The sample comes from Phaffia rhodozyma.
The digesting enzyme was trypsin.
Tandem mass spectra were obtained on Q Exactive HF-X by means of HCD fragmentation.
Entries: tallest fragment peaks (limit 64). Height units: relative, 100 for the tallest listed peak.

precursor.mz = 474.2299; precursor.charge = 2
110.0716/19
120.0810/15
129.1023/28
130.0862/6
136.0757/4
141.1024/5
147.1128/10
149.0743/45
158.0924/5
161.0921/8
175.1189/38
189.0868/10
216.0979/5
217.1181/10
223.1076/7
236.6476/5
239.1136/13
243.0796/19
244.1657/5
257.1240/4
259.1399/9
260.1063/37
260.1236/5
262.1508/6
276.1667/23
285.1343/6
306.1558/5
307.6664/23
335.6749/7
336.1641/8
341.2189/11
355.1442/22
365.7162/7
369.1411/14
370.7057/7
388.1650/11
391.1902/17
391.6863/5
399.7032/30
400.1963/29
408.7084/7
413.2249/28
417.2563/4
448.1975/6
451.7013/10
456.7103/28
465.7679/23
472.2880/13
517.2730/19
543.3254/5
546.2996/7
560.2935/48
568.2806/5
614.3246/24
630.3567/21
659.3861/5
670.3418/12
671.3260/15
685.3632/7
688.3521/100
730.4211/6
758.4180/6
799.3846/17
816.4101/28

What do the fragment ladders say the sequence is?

For the precursor at m/z 474.2299 in charge state 2+, the neutral mass is 946.445 Da.

y series from the C-terminal end, starting value H2O + H+ (19.018):
y1 175.1189: +156.1011 = R
y2 276.1667: +101.0478 = T
y3 413.2249: +137.0582 = H
y4 560.2935: +147.0686 = F
y5 688.3521: +128.0586 = Q
y6 816.4101: +128.0580 = Q
Between the last y ion and the whole peptide (MH+): 131.04 = M

The b series goes from the N-terminus, and its starting value is a proton (1.007):
b2 260.1063: +259.0990 = possibly C(+57.02) + V, or M + Q
b3 388.1650: +128.0587 = Q

The match is MQQFHTR (calculated mass 946.444 Da).

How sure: firm, 99%
Peak identities: 175.1189 y1 | 276.1667 y2 | 413.2249 y3 | 560.2935 y4 | 688.3521 y5 | 816.4101 y6 | 408.7084 y6++ | 260.1063 b2 | 388.1650 b3 | 158.0924 y1-NH3 | 259.1399 y2-NH3 | 670.3418 y5-H2O | 671.3260 y5-NH3 | 335.6749 y5-H2O++ | 336.1641 y5-NH3++ | 799.3846 y6-NH3 | 399.7032 y6-H2O++ | 400.1963 y6-NH3++ | 243.0796 b2-NH3 | 239.1136 HT internal | 257.1240 QQ internal | 285.1343 FH internal | 110.0716 H immonium | 120.0810 F immonium